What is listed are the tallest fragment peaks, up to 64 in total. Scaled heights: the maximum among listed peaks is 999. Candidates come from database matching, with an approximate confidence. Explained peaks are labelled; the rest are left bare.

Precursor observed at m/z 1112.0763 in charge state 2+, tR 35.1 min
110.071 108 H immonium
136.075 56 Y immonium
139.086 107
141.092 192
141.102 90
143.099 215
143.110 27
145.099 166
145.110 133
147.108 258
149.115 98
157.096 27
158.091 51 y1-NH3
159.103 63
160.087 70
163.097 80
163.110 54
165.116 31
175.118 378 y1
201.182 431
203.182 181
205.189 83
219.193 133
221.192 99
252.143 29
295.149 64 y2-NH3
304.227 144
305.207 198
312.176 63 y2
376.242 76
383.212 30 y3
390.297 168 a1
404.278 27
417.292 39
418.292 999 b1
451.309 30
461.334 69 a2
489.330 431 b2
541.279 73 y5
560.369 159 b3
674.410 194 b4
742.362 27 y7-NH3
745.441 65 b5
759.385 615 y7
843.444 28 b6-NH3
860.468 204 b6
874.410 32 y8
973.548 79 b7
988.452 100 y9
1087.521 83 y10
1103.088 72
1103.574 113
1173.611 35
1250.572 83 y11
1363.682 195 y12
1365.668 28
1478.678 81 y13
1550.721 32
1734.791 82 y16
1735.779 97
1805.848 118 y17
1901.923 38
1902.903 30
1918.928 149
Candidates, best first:
  [+304.2054]-LAANADLYVNDAFGTAHR, secure
Mods: an iTRAQ 8-plex tag on the N-terminus
Precursor mass error: -0.3 ppm
Matched intensity: 56%
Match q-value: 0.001
Organism: Microcystis aeruginosa

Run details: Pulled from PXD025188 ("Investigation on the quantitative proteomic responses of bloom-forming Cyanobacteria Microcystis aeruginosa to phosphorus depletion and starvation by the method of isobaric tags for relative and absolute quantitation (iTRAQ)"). This sample is of Microcystis aeruginosa origin. For digestion, trypsin was used. Fragmentation: HCD; instrument: Q Exactive HF.